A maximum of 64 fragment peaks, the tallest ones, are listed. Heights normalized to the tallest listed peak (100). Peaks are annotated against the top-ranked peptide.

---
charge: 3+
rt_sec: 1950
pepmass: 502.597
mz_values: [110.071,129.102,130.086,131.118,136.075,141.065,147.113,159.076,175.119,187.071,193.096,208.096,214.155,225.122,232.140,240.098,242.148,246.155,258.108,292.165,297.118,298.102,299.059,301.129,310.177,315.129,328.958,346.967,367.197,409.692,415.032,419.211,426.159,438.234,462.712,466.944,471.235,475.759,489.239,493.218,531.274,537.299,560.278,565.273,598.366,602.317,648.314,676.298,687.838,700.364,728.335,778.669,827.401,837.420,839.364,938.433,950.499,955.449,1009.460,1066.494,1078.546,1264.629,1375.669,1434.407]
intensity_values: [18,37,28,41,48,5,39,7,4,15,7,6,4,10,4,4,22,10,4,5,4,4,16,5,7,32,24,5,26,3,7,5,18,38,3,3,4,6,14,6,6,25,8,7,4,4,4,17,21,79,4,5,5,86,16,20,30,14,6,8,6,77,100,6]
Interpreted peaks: y1 +K (147.113), y2 +Y (310.177), y3 +G (367.197), y4 +A (438.234), y5 +V (537.299), y6 +Y (700.364), y7 +H (837.420), y7++ (419.211), y8 +L (950.499), y8++ (475.759), y11 +GEQ (1264.629), b2 +IQ (242.148), y1-H2O (129.102), y1-NH3 (130.086), y2-H2O (292.165), y9-NH3++ (531.274), y12-NH3 (1375.669), y12-H2O++ (687.838), b2-NH3 (225.122), a2 (214.155), internal GE-CO (159.076), internal GE (187.071), internal EQ-H2O (240.098), internal EQ (258.108), internal QGE-H2O (297.118), internal HY (301.129), internal QGE (315.129), internal HYVA (471.235), imm(H) (110.071), imm(Y) (136.075)
Interpretation: IQGEQLHYVAGYK 99%
Theoretical neutral mass: 1504.7674 Da; Measured neutral mass: 1504.769 Da

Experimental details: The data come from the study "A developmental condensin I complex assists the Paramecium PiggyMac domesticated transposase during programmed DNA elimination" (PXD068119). In terms of species, the sample is from Paramecium tetraurelia. Peptides were produced with trypsin as the protease. Which instrument? timsTOF Pro 2.